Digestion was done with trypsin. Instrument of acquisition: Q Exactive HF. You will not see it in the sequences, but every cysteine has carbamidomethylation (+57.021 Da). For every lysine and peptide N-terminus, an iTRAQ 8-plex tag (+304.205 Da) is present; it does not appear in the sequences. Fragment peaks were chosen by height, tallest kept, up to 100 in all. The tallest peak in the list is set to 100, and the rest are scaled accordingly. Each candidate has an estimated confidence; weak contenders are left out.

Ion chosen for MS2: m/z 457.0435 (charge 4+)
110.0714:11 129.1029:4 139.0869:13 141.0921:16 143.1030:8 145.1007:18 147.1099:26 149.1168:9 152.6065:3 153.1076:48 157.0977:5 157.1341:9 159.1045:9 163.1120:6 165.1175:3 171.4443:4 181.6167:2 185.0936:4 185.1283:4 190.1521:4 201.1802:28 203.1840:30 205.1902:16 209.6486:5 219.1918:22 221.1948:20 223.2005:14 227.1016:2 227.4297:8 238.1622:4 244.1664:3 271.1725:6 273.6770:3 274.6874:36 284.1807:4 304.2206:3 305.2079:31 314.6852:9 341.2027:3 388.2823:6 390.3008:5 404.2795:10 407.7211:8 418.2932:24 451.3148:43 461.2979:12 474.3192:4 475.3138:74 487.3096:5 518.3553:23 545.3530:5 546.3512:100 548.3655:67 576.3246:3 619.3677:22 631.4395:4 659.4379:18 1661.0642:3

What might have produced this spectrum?
- LGAIAKDPK, probability 99%

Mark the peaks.
451.3148 is y1, 548.3655 is y2, 274.6874 is y2++, 418.2932 is b1, 475.3138 is b2, 546.3512 is b3, 659.4379 is b4, 390.3008 is a1, 518.3553 is a3, 631.4395 is a4, 157.1341 is internal-AI-CO, 185.1283 is internal-AI, 619.3677 is internal-AKD, 305.2079 is intact tag

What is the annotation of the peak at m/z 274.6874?
Ion y2++ is the peak at m/z 274.6874: the last 2 residues (PK), charge 2+.

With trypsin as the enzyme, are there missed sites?
1, C-terminal to K6.